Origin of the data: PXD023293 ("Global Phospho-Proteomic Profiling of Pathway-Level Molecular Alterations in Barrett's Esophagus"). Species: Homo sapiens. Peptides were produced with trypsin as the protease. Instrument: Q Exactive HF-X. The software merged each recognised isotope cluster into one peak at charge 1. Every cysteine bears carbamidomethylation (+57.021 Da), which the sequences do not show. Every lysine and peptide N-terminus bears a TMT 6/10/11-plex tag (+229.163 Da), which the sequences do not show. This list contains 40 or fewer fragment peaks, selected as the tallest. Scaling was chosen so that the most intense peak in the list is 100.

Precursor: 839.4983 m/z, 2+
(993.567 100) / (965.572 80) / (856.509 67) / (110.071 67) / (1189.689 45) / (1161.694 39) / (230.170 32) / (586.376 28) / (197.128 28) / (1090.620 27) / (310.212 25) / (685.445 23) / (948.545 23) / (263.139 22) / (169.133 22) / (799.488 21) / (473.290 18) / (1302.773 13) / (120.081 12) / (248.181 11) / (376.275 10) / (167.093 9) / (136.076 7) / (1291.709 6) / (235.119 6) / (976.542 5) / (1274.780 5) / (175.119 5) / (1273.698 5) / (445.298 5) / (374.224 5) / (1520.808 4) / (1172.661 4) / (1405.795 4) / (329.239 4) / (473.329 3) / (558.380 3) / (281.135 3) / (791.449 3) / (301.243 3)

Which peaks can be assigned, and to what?
993.567	b8
965.572	a8
856.509	b7
110.071	H immonium
1189.689	b10
1161.694	a10
230.170	whole tag
586.376	b4
197.128	int(PV)
1090.620	b9
310.212	int(PVL)
685.445	b5
263.139	y2
169.133	int(PV-CO)
799.488	b6
473.290	b3
1302.773	b11
120.081	F immonium
235.119	int(HP)
976.542	b8-NH3
1274.780	a11
445.298	a3
374.224	b2
1172.661	b10-NH3
558.380	a4

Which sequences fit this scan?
{"GSVLVNGHPVLLPF": "almost certain"}